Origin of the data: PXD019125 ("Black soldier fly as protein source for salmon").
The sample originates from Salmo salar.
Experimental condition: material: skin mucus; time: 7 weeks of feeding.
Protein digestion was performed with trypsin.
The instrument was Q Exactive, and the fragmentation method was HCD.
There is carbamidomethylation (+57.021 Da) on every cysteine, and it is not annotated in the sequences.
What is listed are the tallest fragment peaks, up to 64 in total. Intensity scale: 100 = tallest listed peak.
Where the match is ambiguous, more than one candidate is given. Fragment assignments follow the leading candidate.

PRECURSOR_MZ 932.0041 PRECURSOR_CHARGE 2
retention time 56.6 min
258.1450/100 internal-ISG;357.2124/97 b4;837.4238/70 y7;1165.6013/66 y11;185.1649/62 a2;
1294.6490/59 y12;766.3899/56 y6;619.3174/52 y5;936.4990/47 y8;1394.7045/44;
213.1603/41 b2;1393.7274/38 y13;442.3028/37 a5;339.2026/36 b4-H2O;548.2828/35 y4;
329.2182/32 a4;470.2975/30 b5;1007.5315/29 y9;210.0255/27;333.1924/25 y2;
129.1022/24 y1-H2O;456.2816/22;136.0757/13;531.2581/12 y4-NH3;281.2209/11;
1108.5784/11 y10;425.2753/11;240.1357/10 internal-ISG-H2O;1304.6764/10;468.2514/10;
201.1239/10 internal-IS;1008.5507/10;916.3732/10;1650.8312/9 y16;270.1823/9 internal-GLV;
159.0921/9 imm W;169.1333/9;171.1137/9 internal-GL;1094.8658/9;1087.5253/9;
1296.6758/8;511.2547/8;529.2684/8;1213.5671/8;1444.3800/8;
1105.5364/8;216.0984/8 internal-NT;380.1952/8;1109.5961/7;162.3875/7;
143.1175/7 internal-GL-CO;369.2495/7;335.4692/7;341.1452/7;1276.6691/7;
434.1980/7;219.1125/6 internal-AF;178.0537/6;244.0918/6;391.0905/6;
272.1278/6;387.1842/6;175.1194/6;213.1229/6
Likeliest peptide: VISGLVEGTAVAFANTWK
ID confidence: high
Modified residues: none
Precursor mass error: -0.1 ppm
Backbone bonds with an ion: 13 of 17
Observed mass: 1861.994 Da